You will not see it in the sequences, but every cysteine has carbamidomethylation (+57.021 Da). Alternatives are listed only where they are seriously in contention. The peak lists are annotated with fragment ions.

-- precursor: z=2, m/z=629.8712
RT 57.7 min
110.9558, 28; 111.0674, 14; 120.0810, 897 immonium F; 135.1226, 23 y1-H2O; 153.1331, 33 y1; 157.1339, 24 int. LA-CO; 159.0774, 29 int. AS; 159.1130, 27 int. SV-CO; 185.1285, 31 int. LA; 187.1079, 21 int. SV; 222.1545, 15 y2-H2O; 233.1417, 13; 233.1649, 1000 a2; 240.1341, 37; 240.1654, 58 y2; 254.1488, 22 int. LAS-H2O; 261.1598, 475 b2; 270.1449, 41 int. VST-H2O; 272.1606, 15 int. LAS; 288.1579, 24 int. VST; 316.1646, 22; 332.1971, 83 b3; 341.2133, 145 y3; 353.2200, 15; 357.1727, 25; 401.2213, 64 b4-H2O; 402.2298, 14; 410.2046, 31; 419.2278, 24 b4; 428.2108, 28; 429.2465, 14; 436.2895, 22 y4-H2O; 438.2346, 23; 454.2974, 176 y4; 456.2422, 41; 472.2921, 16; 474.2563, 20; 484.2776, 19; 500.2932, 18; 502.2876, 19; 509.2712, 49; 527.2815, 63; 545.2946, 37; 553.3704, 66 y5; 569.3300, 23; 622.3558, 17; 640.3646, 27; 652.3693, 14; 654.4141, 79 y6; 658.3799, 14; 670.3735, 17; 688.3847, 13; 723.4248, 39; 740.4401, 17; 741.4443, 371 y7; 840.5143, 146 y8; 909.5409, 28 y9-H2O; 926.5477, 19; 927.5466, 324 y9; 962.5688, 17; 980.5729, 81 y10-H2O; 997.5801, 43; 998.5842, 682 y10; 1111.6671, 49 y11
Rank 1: FLASVSTVLTSK(+6) [weak, 50%]; alternatively FIASVSTVLTSK(+6) [weak, 50%]
Measured neutral mass: 1257.728 Da

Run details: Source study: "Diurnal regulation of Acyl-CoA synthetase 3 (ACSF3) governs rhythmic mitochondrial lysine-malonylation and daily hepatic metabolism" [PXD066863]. The sample derives from Mus musculus. Liver extracts in 8 M urea with inhibitors, mixed with heavy SILAC reference, reduced, alkylated, LysC/trypsin digested, HLB desalted; anti-malonyl-lysine immunoaffinity enrichment; nanoLC C18 90-min gradient on Orbitrap Exploris 480. For digestion, trypsin was used. Measured on Orbitrap Exploris 480 (HCD).